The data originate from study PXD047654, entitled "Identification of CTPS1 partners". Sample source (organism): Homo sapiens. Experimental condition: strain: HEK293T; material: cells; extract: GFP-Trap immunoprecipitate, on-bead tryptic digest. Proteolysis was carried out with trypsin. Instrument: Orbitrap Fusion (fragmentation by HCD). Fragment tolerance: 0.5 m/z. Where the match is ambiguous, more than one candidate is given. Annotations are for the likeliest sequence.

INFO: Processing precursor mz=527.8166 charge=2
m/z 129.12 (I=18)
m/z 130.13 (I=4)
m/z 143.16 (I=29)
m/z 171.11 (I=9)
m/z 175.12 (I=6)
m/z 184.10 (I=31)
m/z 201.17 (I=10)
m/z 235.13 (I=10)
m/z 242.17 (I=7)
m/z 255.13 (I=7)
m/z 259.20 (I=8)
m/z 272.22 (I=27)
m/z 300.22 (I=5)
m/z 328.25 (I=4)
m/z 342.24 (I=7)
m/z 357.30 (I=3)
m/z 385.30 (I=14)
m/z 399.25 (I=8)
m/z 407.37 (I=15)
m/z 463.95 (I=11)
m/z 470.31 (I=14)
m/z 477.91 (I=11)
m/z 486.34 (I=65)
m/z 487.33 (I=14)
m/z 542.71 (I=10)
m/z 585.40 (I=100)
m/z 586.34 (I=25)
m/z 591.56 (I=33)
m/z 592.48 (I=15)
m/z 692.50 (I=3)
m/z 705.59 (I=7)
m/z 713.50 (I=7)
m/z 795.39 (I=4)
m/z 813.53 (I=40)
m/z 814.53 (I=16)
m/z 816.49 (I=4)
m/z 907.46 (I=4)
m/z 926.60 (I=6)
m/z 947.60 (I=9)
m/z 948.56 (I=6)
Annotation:
- y4, 470.31
- b3, 300.22
- b5, 486.34
- b6, 585.40
- y1-H2O, 129.12
- a3, 272.22
- b5 isotope, 487.33
- b6 isotope, 586.34
Best match: NGKGEVIIPK
Confidence: 55%
Other candidates: AGLSPAARRR [10%]
The fragments do not clearly separate these candidates.
Observed mass: 1053.619 Da